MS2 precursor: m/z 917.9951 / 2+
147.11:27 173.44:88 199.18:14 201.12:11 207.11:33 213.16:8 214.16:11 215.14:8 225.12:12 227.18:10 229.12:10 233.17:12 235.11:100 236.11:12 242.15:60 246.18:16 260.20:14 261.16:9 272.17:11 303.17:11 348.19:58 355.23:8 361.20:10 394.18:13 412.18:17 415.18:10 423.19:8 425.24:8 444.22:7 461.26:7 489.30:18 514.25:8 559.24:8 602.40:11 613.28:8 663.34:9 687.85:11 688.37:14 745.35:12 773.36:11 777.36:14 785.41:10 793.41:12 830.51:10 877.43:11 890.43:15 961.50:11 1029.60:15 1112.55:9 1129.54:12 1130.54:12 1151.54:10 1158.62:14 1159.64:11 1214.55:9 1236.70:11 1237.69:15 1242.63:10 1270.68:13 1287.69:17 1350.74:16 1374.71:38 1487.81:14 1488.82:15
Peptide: AYLISEEAQDLLKDVK
Confidence in the match: 99%
Molecular formula: C82H135N19O28 | Precursor error: +1.8 ppm | Intensity explained: 41% | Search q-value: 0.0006 | Taxon: Fusobacterium nucleatum | Order not fixed by the main ion series: A1-Y2, D10-L11
Annotation: y1 147.11; a2 207.11; b2 235.11; y2 246.18; b3 348.19; y3 361.20; y4 489.30; y5 602.40; y12 2+ 687.85; y7 830.51; b8 877.43; y9 1029.60; y10 1158.62; y11-NH3 1270.68; y11 1287.69; y12 1374.71; y13 1487.81; y13 isotope 1488.82

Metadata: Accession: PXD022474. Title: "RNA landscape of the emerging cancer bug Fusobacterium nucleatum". The sample was prepared from Fusobacterium nucleatum subsp. nucleatum ATCC 23726. Sample details: strain: ATCC 23726. The proteins were cleaved with trypsin. The instrument was Orbitrap Fusion, and the fragmentation method was HCD.